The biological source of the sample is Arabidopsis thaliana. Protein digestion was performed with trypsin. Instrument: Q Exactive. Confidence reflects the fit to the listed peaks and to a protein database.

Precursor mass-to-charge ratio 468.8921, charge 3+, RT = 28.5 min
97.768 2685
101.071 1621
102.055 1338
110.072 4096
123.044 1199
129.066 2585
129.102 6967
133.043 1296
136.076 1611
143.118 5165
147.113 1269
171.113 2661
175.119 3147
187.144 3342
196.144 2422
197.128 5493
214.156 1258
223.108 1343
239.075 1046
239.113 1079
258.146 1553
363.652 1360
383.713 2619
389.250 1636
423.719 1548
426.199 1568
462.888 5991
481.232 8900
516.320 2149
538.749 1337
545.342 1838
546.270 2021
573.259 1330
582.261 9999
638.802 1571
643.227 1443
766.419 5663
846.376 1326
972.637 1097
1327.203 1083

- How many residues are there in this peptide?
  Length: 12 residues.

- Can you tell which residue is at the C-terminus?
  Arginine, R.

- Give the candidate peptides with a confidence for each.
  QISDDRGSSHFR
Match confidence: confident, 99%
Close rivals: none found

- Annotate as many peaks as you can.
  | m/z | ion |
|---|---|
| 101.071 | a1 |
| 110.072 | imm(H) |
| 175.119 | y1 |
| 214.156 | a2 |
| 423.719 | y7^2 |
| 426.199 | b4-H2O |
| 462.888 | p-H2O^3 |
| 481.232 | y8^2 |
| 538.749 | y9^2 |
| 573.259 | y10-H2O^2 |
| 582.261 | y10^2 |
| 638.802 | y11^2 |

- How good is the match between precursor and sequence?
  The m/z should be 468.8920 in theory, so the error is +0.2 ppm.